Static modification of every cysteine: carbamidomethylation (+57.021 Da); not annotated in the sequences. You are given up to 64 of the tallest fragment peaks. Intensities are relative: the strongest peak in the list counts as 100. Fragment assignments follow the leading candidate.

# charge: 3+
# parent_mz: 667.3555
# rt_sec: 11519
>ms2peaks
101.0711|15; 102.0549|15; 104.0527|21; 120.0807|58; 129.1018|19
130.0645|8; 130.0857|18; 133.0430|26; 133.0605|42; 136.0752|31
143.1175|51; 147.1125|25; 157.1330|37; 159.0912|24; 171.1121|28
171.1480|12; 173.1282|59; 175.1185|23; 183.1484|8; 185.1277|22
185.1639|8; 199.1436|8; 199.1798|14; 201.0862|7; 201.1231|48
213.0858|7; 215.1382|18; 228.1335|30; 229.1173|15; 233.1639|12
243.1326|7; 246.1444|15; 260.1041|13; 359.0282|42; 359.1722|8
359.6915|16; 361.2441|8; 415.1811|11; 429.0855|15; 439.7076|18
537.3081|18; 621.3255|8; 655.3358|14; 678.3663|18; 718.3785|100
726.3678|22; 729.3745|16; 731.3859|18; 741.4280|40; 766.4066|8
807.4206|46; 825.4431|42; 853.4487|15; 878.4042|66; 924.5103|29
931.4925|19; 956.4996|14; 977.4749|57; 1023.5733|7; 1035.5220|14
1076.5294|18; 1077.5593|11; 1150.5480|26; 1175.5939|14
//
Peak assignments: {"147.1125": "y1 +K", "361.2441": "y3 +TI", "621.3255": "y5 +ME", "718.3785": "y6 +P", "359.6915": "y6²⁺", "878.4042": "y7 +C", "439.7076": "y7²⁺", "977.4749": "y8 +V", "1076.5294": "y9 +V", "171.1121": "b2 +GL", "228.1335": "b3 +G", "655.3358": "b8", "726.3678": "b9 +A", "825.4431": "b10 +V", "924.5103": "b11 +V", "1023.5733": "b12 +V", "129.1018": "y1-H2O", "130.0857": "y1-NH3", "729.3745": "y13-NH3²⁺", "807.4206": "b10-H2O", "143.1175": "a2", "171.1480": "VV-CO internal", "199.1436": "VV internal", "201.0862": "AE internal", "215.1382": "TI internal", "260.1041": "VC internal", "359.1722": "VVC internal", "102.0549": "immonium E", "104.0527": "immonium M", "133.0430": "immonium C(cam)"}
Match: GLGAGVAEAVVVVCPMETIK
ID confidence: 99%
Error: -1.8 ppm
Share of listed intensity explained: 51%
Protein: Tricarboxylate transport protein, mitochondrial (SLC25A1, P53007)
Position in protein: 128-147
Residues the ladder does not order: G1-L2, A4-E8, M16-E17, T18-I19

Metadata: Sample organism: Homo sapiens. The sample: material: colorectal tissue, microdissected cells (FFPE); clinical group: cancer. Fragment ions were generated by HCD.